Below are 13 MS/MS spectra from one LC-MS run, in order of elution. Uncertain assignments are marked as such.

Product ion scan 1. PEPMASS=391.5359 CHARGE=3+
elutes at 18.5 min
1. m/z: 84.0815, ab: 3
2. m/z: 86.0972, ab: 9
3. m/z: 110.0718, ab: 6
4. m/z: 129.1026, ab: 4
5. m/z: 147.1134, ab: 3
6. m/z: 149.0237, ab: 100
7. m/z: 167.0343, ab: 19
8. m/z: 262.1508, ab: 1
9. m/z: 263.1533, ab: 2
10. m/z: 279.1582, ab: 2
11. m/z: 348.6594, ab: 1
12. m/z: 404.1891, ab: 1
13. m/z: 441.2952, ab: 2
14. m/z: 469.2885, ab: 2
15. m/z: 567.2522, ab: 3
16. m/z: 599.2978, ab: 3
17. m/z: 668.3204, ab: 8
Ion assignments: [(404.19, "y3"), (567.25, "y4"), (469.29, "b4"), (441.30, "a4"), (110.07, "imm H")]
Likeliest peptide: RVNVHYNDR [90%]

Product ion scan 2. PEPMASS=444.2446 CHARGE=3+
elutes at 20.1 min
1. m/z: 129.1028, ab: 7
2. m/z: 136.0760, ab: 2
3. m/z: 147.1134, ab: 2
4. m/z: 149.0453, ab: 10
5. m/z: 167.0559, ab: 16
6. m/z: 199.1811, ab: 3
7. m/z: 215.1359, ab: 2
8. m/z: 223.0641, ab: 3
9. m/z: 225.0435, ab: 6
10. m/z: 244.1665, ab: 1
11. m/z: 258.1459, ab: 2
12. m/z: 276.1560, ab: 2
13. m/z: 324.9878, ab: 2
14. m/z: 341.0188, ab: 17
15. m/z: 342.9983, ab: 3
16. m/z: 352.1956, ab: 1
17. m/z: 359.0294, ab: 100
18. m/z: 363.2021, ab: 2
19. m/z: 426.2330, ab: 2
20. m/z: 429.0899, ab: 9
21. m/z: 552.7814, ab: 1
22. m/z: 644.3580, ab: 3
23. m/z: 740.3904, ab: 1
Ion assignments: [(147.11, "y1"), (276.16, "y2"), (552.78, "y9(2+)"), (129.10, "y1-18"), (258.15, "y2-18"), (199.18, "a2")]
Likeliest peptide: LLKENVDKDEK [90%]

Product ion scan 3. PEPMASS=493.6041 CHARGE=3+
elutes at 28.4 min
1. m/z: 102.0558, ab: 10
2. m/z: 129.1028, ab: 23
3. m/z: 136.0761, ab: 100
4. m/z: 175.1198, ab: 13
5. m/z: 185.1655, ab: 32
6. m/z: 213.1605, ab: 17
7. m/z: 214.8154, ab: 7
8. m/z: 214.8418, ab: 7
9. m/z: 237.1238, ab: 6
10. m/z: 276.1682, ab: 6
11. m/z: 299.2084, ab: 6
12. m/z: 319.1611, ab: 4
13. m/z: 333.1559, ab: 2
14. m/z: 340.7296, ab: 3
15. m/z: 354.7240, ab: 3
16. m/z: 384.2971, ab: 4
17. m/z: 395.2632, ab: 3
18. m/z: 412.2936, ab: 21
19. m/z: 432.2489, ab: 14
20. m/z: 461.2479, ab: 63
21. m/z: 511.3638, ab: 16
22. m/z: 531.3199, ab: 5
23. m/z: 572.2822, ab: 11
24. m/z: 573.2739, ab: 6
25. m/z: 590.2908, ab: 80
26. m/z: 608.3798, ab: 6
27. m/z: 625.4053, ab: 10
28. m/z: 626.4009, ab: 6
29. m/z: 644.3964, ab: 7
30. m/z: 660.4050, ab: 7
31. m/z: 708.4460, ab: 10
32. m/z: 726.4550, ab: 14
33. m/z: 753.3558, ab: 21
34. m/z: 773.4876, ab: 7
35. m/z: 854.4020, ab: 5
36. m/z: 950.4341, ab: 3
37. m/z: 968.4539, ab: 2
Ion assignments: [(175.12, "y1"), (276.17, "y2"), (461.25, "y4"), (590.29, "y5"), (753.36, "y6"), (854.40, "y7"), (968.45, "y8"), (299.21, "b3"), (412.29, "b4"), (511.36, "b5"), (625.41, "b6"), (726.46, "b7"), (572.28, "y5-18"), (950.43, "y8-18"), (395.26, "b4-17"), (608.38, "b6-17"), (708.45, "b7-18"), (354.72, "b7-18(2+)"), (384.30, "a4"), (185.17, "int. VI-28"), (213.16, "int. VI"), (102.06, "imm E"), (136.08, "imm Y")]
Likeliest peptide: KAVIVNTYEGQTR [99%]

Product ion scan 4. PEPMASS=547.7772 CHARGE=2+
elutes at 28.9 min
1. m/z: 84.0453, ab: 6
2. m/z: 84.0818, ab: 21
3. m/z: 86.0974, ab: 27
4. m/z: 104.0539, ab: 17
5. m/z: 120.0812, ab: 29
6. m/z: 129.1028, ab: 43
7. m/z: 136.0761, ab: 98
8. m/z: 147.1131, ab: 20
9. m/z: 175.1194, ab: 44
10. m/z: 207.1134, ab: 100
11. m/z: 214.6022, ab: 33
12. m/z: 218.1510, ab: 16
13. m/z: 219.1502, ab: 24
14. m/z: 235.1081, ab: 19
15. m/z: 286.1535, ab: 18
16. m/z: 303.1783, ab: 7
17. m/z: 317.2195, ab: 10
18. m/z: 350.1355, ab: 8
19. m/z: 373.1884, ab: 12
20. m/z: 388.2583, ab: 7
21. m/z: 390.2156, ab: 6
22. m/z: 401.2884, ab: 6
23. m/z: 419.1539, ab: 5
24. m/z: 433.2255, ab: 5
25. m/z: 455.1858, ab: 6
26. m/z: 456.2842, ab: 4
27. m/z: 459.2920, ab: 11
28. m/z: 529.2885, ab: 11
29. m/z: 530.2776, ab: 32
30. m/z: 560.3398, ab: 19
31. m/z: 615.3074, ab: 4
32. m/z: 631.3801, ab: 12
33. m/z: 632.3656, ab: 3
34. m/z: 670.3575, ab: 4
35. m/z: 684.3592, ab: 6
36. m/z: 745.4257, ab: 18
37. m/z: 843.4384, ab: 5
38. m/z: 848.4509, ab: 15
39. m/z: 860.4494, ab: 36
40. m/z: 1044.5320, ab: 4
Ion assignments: [(147.11, "y1"), (631.38, "y5"), (745.43, "y6"), (860.45, "y7"), (235.11, "b2"), (350.14, "b3"), (129.10, "y1-18"), (207.11, "a2"), (84.05, "imm E-18"), (84.08, "imm K-17"), (86.10, "imm L/I"), (120.08, "imm F")]
Likeliest peptide: FSDNKELNK [70%]; else other [30%]

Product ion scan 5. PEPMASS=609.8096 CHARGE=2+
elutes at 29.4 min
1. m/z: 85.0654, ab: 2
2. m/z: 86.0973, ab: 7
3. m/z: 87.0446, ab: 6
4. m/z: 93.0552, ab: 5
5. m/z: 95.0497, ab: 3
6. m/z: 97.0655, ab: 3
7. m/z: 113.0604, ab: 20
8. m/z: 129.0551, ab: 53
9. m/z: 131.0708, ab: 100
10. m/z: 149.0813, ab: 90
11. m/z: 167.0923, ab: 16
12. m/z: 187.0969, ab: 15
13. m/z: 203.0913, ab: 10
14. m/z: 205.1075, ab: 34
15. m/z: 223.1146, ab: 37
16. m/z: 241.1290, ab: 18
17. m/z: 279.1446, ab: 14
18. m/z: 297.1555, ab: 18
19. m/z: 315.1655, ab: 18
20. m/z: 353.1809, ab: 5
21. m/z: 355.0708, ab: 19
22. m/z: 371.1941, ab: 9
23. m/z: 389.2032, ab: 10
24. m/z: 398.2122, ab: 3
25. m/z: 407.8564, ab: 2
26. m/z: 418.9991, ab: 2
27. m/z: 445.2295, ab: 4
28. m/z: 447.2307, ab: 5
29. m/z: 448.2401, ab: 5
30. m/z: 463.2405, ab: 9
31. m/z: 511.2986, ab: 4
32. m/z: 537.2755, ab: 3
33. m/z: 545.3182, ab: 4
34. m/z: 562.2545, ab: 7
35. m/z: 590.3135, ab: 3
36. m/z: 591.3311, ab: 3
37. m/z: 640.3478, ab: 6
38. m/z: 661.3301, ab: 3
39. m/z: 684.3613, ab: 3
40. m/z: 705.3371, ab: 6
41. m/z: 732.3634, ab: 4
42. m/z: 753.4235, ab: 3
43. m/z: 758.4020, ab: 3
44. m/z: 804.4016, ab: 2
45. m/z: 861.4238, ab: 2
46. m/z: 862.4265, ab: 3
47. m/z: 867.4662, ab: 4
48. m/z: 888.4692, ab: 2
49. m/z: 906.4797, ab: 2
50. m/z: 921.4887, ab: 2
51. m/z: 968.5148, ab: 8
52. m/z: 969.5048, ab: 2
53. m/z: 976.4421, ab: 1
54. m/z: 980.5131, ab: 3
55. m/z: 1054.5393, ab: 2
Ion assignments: [(398.21, "y3"), (511.30, "y4"), (753.42, "y6"), (867.47, "y7"), (968.51, "y8"), (562.25, "b5-17"), (86.10, "imm L/I")]
Likeliest peptide: SYTNIELNHK [90%]

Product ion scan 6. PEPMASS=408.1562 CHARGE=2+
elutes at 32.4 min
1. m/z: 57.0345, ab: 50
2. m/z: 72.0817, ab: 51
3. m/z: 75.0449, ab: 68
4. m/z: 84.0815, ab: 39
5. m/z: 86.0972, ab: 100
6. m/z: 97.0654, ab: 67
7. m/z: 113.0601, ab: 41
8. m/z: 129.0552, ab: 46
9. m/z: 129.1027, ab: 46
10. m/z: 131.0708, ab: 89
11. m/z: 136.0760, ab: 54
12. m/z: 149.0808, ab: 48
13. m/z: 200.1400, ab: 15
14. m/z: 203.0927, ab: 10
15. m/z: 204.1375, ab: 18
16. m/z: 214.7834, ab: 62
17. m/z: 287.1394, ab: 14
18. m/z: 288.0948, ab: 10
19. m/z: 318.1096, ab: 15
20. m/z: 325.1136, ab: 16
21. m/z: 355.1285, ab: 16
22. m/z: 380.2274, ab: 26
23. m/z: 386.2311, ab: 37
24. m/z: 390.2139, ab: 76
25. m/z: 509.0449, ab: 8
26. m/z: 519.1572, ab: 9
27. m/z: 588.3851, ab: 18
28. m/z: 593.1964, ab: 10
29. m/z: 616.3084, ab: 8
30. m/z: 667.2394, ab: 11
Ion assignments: none
Likeliest peptide: not identified

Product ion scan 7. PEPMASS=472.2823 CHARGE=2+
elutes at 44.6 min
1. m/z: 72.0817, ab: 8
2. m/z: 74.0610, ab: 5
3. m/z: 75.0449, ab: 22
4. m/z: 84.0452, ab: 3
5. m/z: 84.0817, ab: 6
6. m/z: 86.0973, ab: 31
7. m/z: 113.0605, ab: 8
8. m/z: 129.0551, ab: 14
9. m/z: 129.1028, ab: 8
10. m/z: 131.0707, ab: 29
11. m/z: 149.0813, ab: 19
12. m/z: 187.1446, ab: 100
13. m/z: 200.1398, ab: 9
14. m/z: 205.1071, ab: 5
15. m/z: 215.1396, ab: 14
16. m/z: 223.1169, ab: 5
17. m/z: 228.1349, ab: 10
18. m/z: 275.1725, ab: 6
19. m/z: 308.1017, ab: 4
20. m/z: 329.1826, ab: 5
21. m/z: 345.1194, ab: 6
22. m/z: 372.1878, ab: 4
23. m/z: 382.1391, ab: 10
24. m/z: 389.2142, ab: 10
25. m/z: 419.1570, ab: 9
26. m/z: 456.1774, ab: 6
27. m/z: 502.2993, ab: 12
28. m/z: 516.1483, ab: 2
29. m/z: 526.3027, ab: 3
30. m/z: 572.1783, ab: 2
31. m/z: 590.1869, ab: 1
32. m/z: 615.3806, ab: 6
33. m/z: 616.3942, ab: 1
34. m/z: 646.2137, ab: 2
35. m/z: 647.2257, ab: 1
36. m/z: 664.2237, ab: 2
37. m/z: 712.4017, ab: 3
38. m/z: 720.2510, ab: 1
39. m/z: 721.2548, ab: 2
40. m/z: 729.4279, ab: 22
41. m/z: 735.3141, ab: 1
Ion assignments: [(275.17, "y3"), (389.21, "y4"), (502.30, "y5"), (615.38, "y6"), (729.43, "y7"), (215.14, "b2"), (329.18, "b3"), (129.10, "y1-18"), (372.19, "y4-17"), (712.40, "y7-17"), (74.06, "a1"), (187.14, "a2"), (200.14, "int. IN-28"), (228.13, "int. IN"), (84.08, "imm K-17"), (86.10, "imm L/I")]
Likeliest peptide: TINILNAGK [99%]

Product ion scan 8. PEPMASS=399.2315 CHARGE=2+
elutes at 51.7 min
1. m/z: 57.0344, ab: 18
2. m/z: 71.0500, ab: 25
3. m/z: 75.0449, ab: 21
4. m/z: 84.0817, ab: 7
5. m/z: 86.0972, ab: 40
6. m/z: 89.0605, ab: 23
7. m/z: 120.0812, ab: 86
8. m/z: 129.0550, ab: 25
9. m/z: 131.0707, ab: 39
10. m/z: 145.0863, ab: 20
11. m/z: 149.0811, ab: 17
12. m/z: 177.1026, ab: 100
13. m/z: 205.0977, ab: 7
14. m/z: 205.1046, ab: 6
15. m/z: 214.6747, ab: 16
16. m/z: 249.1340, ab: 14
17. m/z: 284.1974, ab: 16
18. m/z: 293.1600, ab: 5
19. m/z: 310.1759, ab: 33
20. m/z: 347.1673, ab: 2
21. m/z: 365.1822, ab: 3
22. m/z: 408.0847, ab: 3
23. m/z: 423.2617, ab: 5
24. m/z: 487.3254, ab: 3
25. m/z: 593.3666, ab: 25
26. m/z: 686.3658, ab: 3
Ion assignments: none
Likeliest peptide: unknown

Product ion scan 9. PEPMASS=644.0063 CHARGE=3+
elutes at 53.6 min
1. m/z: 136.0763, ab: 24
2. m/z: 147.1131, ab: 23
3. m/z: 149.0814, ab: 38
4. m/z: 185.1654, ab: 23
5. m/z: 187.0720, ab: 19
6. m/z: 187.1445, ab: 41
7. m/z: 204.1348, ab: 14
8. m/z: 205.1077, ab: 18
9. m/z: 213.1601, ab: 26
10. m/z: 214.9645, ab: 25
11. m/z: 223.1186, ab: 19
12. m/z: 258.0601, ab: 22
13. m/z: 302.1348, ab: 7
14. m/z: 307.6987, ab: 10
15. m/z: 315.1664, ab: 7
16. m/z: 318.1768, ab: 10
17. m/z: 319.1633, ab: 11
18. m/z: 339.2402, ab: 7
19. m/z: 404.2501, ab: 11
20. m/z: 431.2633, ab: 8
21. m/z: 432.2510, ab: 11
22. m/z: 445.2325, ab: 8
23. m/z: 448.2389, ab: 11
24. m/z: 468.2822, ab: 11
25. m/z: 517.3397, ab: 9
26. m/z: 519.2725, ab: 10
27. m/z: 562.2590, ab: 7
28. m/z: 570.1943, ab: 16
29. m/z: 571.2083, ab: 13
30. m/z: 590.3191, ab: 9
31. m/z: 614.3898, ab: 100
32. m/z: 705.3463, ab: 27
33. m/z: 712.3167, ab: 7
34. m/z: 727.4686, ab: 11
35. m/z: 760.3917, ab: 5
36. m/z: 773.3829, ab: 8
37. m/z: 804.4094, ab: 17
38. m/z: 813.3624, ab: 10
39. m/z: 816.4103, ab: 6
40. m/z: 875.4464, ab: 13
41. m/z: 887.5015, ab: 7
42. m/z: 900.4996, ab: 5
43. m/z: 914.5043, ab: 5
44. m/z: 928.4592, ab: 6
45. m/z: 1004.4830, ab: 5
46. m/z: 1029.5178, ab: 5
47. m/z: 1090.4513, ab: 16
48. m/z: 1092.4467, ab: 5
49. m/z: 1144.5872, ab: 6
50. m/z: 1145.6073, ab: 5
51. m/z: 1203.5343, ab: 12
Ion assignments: none
Likeliest peptide: unassigned

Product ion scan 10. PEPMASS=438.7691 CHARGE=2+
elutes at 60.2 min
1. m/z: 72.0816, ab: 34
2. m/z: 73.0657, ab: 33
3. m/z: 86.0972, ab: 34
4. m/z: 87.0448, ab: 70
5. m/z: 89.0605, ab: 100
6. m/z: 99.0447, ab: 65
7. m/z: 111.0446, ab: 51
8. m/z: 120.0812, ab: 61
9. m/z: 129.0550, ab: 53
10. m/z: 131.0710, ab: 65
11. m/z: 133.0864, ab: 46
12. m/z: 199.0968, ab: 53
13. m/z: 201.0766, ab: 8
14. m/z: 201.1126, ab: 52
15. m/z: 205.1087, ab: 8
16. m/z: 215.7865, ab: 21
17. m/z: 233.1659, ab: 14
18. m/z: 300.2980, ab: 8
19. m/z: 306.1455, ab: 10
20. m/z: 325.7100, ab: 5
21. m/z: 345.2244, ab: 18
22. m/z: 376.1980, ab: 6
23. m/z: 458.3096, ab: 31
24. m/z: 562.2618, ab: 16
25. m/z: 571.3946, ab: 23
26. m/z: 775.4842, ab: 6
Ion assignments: [(458.31, "y4"), (571.39, "y5"), (306.15, "b3"), (72.08, "imm V"), (86.10, "imm L/I"), (120.08, "imm F")]
Likeliest peptide: FGTLVALR [40%]; else other [60%]

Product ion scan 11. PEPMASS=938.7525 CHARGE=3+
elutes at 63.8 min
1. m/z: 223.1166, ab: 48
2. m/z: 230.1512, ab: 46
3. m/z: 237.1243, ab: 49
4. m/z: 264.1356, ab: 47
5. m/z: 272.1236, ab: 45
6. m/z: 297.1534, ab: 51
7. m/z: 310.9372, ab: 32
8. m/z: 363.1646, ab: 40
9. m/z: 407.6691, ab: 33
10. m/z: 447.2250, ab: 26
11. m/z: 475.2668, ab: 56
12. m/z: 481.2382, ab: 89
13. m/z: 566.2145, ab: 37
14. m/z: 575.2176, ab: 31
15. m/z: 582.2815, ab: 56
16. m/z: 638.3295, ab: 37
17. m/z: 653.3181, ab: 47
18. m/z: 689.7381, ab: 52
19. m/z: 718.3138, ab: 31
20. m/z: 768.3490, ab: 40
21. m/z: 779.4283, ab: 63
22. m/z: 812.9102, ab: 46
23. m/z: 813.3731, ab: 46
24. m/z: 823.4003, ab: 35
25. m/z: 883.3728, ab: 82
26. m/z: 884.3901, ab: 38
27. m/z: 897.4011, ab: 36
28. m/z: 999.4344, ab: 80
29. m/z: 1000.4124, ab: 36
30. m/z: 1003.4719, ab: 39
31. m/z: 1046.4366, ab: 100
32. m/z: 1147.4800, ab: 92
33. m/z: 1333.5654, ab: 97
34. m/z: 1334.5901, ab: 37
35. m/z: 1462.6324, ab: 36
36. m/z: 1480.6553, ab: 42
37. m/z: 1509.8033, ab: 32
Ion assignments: none
Likeliest peptide: none found

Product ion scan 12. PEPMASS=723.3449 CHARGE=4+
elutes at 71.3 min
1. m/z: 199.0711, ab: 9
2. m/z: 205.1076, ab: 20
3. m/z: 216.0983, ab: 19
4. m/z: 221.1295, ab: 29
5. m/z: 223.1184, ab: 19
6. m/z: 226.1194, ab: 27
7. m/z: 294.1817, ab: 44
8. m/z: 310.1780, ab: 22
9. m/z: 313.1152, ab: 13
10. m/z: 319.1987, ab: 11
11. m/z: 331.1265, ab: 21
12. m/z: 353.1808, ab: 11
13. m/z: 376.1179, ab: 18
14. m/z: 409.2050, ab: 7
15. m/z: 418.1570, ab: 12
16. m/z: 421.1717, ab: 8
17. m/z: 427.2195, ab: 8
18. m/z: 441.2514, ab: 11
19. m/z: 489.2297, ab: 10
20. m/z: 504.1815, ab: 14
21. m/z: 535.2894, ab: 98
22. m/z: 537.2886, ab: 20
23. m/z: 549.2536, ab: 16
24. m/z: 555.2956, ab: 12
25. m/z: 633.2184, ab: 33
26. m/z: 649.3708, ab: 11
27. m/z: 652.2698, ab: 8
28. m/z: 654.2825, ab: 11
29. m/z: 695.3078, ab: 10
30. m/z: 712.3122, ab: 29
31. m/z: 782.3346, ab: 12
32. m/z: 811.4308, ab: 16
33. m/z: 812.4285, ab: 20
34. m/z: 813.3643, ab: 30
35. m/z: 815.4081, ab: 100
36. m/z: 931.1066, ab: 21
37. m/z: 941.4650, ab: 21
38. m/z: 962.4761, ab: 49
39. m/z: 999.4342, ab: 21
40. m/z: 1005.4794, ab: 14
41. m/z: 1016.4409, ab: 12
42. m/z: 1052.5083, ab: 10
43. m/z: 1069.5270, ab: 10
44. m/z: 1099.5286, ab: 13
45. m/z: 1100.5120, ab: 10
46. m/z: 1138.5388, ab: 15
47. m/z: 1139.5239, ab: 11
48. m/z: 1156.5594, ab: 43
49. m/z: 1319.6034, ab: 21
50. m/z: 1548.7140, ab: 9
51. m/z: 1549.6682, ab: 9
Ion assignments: [(294.18, "y2"), (441.25, "y3"), (221.13, "y3(2+)"), (555.30, "y4"), (815.41, "y6"), (962.48, "y7"), (1099.53, "y8"), (1156.56, "y9"), (1319.60, "y10"), (1548.71, "y12"), (1005.48, "y16(2+)"), (1069.53, "y17(2+)"), (931.11, "y23(3+)"), (1139.52, "y9-17"), (549.25, "b10-18(2+)"), (313.12, "int. TND-18"), (331.13, "int. TND"), (418.16, "int. STND")]
Likeliest peptide: VSTNDVHQSFINTQYGHFPYNFFK [99%]

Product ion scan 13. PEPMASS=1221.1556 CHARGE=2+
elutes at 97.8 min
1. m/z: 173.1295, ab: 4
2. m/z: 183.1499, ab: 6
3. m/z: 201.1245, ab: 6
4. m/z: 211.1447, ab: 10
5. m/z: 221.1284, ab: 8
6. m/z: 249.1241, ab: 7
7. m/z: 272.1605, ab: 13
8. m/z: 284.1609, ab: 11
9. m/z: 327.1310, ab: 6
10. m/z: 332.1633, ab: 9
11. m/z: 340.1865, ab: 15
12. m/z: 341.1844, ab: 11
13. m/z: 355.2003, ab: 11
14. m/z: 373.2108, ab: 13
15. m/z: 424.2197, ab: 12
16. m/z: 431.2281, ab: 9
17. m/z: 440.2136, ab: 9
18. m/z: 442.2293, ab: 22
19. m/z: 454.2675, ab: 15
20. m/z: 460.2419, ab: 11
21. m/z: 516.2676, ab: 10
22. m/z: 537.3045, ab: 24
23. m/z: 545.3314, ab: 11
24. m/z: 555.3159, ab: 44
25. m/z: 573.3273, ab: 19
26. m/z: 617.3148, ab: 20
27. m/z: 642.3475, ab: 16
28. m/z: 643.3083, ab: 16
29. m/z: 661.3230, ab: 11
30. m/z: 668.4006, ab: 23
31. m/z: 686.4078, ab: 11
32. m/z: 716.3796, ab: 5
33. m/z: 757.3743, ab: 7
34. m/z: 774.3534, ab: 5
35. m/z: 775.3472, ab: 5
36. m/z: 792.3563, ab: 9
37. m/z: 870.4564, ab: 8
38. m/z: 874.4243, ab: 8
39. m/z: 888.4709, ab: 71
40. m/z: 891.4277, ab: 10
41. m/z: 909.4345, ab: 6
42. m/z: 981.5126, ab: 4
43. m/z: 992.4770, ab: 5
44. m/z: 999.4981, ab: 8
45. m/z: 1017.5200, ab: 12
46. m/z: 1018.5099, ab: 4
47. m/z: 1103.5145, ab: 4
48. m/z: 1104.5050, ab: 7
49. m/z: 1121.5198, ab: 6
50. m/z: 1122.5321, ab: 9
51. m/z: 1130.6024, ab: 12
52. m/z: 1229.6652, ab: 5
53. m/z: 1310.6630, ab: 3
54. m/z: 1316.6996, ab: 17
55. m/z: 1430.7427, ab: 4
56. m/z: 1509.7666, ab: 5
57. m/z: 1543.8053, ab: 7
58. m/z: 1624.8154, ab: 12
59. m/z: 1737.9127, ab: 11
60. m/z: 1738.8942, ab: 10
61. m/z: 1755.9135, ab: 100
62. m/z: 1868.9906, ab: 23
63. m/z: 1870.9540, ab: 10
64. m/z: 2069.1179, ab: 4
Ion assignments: [(888.47, "y8"), (1017.52, "y9"), (1130.60, "y10"), (1229.67, "y11"), (1316.70, "y12"), (1543.81, "y14"), (1755.91, "y16"), (1868.99, "y17"), (2069.12, "y19"), (272.16, "b3"), (373.21, "b4"), (460.24, "b5"), (573.33, "b6"), (686.41, "b7"), (870.46, "y8-18"), (999.50, "y9-18"), (1737.91, "y16-18"), (1738.89, "y16-17"), (355.20, "b4-18"), (442.23, "b5-18"), (555.32, "b6-18"), (668.40, "b7-18"), (545.33, "a6"), (173.13, "int. SI-28"), (183.15, "int. LP-28"), (201.12, "int. SI"), (211.14, "int. LP"), (327.13, "int. PDN"), (340.19, "int. LEP"), (440.21, "int. LPDN"), (642.35, "int. PKTDTV")]
Likeliest peptide: TGLTSILPDNISVLEPKTDTVDL [99%]

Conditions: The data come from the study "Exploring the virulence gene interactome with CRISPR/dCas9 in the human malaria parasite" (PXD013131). The analysed material came from Plasmodium falciparum 3D7. Formaldehyde cross-linked ring-stage parasites, nuclear chromatin sonicated, anti-HA immunoprecipitation of dCas9-3HA, on-bead trypsin/LysC digestion, C18 StageTip desalting; nanoLC-MS/MS data-dependent label-free on Q Exactive HF-X. Recorded for this sample: strain: 3D7. Digested with trypsin. Peptides were fragmented with HCD and the spectra were recorded on Q Exactive HF-X.